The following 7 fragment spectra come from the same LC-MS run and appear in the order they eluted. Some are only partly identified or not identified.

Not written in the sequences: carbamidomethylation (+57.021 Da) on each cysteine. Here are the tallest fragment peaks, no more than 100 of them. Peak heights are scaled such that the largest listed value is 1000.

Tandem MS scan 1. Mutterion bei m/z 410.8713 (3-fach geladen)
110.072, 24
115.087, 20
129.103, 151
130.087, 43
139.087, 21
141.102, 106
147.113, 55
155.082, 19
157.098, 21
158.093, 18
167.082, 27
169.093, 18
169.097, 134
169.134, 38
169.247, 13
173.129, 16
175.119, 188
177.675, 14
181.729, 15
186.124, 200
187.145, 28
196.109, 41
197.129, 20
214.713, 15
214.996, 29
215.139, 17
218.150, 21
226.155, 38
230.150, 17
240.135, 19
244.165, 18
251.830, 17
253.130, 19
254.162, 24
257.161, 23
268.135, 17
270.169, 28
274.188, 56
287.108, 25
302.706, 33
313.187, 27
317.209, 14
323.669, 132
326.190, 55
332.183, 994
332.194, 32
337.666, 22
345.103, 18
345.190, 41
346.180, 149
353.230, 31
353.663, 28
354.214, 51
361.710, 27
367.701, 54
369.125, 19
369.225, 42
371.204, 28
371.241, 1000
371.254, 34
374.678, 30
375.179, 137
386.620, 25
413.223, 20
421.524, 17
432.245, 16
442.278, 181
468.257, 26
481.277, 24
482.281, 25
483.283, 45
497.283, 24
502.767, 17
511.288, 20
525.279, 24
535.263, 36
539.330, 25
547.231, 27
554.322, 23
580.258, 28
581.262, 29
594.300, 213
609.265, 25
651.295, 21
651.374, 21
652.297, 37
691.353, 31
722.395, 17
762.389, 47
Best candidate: KPNAGGS[Phospho]PAPVR
Probability correct: 99%
Explained peaks:
175.119 → y1
274.188 → y2
371.241 → y3
186.124 → y3^2
442.278 → y4
539.330 → y5
270.169 → y5^2
226.155 → b2
468.257 → b5
525.279 → b6
158.093 → y1-NH3
257.161 → y2-NH3
353.230 → y3-H2O
354.214 → y3-NH3
722.395 → y8-H3PO4
502.767 → y11-H3PO4^2
594.300 → b7-H3PO4
691.353 → b8-H3PO4
346.180 → b8-H3PO4^2
762.389 → b9-H3PO4
497.283 → a6
141.102 → internal PA-CO
169.097 → internal PA
169.134 → internal PV-CO
197.129 → internal PV

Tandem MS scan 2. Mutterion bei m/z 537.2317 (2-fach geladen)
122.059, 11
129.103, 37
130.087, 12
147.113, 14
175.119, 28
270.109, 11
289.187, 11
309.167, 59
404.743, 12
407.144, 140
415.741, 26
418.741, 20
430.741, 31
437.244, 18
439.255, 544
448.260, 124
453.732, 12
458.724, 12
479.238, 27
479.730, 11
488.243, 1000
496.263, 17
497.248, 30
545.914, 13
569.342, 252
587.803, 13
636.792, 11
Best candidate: S[Phospho]RT[Phospho]PPVTR
Probability correct: 90%
Explained peaks:
175.119 → y1
569.342 → y5
453.732 → y7^2
404.743 → y7-H3PO4^2
407.144 → b3-H3PO4
488.243 → precursor-H3PO4^2

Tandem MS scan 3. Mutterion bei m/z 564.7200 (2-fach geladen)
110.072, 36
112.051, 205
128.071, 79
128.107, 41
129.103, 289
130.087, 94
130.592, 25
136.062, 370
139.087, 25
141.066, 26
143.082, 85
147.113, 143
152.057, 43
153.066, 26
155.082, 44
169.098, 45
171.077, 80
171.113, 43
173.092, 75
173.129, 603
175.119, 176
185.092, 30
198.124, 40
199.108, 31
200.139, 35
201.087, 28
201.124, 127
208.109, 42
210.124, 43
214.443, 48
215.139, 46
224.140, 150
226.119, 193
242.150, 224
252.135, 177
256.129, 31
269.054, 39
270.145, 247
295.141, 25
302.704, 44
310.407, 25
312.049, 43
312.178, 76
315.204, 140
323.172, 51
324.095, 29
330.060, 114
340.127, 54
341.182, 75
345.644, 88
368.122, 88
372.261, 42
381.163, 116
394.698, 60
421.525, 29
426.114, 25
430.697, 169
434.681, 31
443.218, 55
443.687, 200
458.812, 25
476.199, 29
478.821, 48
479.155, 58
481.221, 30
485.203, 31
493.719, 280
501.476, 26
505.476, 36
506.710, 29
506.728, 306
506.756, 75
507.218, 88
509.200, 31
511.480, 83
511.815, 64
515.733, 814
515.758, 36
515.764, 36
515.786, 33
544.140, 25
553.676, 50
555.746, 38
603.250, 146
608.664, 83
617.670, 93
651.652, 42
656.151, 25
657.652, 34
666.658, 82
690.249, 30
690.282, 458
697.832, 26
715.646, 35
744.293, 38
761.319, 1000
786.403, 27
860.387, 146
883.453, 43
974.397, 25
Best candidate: S[Phospho]TVASCMHR
Probability correct: 95%
Alternative assignments: ST[Phospho]VASCMHR [5%]
Localization is not certain.
Explained peaks (best match):
175.119 → y1
312.178 → y2
443.218 → y3
603.250 → y4
690.282 → y5
345.644 → y5^2
761.319 → y6
381.163 → y6^2
860.387 → y7
430.697 → y7^2
481.221 → y8^2
269.054 → b2
368.122 → b3
744.293 → y6-NH3
171.077 → b2-H3PO4
270.145 → b3-H3PO4
341.182 → b4-H3PO4
340.127 → a3
515.733 → precursor-H3PO4^2
110.072 → imm(H)

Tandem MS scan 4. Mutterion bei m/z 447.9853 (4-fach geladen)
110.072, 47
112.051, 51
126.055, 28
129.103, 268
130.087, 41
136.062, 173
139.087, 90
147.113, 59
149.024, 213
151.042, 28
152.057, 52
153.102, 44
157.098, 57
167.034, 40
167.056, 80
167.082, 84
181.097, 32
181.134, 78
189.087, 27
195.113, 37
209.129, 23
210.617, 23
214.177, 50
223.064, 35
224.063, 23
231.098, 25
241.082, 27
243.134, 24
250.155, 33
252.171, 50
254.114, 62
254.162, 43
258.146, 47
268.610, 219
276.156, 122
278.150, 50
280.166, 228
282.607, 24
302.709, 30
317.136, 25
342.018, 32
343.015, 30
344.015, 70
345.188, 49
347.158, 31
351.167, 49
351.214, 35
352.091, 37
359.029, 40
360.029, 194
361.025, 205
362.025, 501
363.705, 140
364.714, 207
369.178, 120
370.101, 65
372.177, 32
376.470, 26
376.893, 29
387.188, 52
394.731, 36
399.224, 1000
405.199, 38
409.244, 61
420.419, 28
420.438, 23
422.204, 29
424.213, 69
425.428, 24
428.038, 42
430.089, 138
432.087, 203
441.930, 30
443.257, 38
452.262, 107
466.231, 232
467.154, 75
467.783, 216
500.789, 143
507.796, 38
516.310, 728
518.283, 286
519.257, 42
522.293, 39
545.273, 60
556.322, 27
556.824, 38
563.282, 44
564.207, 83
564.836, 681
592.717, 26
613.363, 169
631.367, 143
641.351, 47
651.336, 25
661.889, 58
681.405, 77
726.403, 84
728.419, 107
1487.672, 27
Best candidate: STT[Phospho]PPPPPPRPPSRPK
Probability correct: 80%
Alternative assignments: S[Phospho]TTPPPPPPRPPSRPK [15%]
Localization is not certain.
Explained peaks (best match):
147.113 → y1
681.405 → y6
467.783 → y8^2
516.310 → y9^2
564.836 → y10^2
376.893 → y10^3
613.363 → y11^2
409.244 → y11^3
661.889 → y12^2
189.087 → b2
370.101 → b3
467.154 → b4
564.207 → b5
129.103 → y1-H2O
130.087 → y1-NH3
507.796 → y9-NH3^2
556.322 → y10-NH3^2
352.091 → b3-H2O
369.178 → b4-H3PO4
466.231 → b5-H3PO4
563.282 → b6-H3PO4
351.214 → internal PPR

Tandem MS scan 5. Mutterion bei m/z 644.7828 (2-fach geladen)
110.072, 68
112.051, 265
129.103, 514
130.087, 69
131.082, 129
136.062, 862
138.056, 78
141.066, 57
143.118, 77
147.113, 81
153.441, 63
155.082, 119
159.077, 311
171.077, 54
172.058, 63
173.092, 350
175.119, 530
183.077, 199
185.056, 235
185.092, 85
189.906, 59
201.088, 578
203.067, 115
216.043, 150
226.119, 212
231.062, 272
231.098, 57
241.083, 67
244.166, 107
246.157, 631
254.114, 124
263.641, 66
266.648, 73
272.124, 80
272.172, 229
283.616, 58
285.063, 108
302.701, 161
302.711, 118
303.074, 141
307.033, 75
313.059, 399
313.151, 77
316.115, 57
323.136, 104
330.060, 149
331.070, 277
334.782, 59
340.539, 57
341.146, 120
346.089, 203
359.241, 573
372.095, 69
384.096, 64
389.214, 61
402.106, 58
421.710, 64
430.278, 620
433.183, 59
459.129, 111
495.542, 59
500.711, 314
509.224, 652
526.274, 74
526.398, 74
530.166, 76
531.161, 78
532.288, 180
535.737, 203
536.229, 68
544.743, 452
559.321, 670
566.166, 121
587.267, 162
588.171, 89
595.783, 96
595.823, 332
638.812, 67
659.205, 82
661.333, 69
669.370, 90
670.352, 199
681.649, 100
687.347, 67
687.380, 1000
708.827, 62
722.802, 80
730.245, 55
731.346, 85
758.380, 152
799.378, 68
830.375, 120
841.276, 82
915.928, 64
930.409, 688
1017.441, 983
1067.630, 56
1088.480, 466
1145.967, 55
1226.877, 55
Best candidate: EAASY[Phospho]QEALAR
Probability correct: 99%
Explained peaks:
175.119 → y1
246.157 → y2
359.241 → y3
430.278 → y4
559.321 → y5
687.380 → y6
930.409 → y7
1017.441 → y8
509.224 → y8^2
1088.480 → y9
544.743 → y9^2
201.088 → b2
272.124 → b3
730.245 → b6
669.370 → y6-H2O
670.352 → y6-NH3
500.711 → y8-NH3^2
535.737 → y9-H2O^2
536.229 → y9-NH3^2
183.077 → b2-H2O
254.114 → b3-H2O
341.146 → b4-H2O
841.276 → b7-H2O
173.092 → a2
131.082 → internal AS-CO
141.066 → internal AS-H2O
159.077 → internal AS
303.074 → internal SY[Phospho]-CO
313.059 → internal SY[Phospho]-H2O
331.070 → internal SY[Phospho]
372.095 → internal Y[Phospho]Q
384.096 → internal ASY[Phospho]-H2O
402.106 → internal ASY[Phospho]
459.129 → internal SY[Phospho]Q
530.166 → internal ASY[Phospho]Q
588.171 → internal SY[Phospho]QE
216.043 → imm(Y(ph))

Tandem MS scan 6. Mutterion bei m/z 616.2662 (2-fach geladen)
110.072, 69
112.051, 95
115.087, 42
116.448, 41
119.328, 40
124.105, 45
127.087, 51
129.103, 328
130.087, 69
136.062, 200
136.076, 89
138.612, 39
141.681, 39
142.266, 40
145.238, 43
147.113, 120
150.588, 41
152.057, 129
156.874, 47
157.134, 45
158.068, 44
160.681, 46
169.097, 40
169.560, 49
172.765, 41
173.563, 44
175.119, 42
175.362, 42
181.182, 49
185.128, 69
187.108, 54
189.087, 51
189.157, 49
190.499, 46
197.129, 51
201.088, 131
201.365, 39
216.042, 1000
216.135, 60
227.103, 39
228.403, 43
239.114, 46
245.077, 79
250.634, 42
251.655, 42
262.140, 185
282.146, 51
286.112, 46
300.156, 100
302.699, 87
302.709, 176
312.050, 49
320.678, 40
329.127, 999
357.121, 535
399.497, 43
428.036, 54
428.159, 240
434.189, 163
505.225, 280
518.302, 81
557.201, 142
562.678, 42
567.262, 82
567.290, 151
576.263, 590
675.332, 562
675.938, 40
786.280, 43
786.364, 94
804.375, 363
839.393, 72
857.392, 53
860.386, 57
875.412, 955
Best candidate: Y[Phospho]LAEVAAGDDK
Probability correct: 99%
Explained peaks:
147.113 → y1
262.140 → y2
434.189 → y4
505.225 → y5
576.263 → y6
675.332 → y7
804.375 → y8
875.412 → y9
357.121 → b2
428.159 → b3
557.201 → b4
129.103 → y1-H2O
130.087 → y1-NH3
786.364 → y8-H2O
216.042 → a1
329.127 → a2
157.134 → internal LA-CO
185.128 → internal LA
201.088 → internal AE
282.146 → internal AEV-H2O
300.156 → internal AEV
136.076 → imm(Y)

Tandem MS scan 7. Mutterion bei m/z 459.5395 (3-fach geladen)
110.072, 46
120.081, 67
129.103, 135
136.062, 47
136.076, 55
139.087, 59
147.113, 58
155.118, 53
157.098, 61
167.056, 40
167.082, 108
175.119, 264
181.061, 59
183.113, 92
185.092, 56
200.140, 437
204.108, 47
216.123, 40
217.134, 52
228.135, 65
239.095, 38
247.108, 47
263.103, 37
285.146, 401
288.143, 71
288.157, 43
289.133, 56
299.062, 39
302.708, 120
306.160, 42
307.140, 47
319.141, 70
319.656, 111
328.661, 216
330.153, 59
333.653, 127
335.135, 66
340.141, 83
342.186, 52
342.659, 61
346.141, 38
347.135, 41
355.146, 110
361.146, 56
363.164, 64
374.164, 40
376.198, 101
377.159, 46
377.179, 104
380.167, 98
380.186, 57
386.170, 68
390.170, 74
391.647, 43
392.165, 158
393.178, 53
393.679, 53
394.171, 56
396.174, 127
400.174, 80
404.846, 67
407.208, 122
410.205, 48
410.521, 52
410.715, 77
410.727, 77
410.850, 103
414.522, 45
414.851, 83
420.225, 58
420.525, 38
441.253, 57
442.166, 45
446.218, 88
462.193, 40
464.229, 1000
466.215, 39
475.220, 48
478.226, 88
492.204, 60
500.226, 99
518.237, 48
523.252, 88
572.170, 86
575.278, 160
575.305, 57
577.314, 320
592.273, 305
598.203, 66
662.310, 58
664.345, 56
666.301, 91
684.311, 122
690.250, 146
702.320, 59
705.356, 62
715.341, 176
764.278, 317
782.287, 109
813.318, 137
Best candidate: EYRS[Phospho]PSLGTMR
Probability correct: 98%
Explained peaks:
175.119 → y1
306.160 → y2
407.208 → y3
204.108 → y3^2
464.229 → y4
577.314 → y5
664.345 → y6
289.133 → y2-NH3
446.218 → y4-H2O
518.237 → b4-H3PO4
598.203 → b4-H2O
702.320 → b6-H3PO4
782.287 → b6-H2O
391.647 → b6-H2O^2
136.076 → imm(Y)

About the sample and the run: Species of origin: Homo sapiens. Sample details: material: brain tissue, hippocampal formation; clinical group: Alzheimer's disease (Braak stage III-IV); extract: Fe(III)-IMAC phosphopeptide enrichment. Protease for the digest: trypsin. Spectra were recorded on Q Exactive HF using HCD fragmentation.